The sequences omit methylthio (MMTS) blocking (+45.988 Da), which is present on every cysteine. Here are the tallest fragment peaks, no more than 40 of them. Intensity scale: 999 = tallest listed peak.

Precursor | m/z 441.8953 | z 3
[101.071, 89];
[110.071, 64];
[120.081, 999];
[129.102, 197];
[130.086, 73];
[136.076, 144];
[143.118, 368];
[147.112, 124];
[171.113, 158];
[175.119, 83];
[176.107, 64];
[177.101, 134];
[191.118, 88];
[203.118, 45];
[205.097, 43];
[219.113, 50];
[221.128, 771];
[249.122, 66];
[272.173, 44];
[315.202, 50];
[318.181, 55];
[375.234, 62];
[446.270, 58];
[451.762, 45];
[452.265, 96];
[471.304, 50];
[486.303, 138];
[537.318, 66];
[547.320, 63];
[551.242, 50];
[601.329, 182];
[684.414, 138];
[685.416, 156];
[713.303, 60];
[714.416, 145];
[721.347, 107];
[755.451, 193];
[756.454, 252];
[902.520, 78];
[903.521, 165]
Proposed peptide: AAFMAVGETALSR (90%)
Elemental formula: C57H94N16O18S
Precursor error: -0.9 ppm
Share of listed intensity explained: 22%
Bond coverage: 4 of 12
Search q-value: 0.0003
Protein: Sideroflexin FSF1 (FSF1, Q12029)
Taxon: Saccharomyces cerevisiae
Residues the ladder does not order: A1-E8, L11-S12
Interpreted peaks:
imm. F: 120.081
y(1): 175.119
y(3): 375.234
y(4): 446.270
y(5): 547.320

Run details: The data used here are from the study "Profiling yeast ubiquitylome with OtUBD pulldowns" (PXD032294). Source species: Saccharomyces cerevisiae. Experimental condition: material: whole cell lysate, affinity pulldown eluate; medium: YPD; time: mid-exponential phase. Proteolysis: trypsin. Instrument = Q Exactive.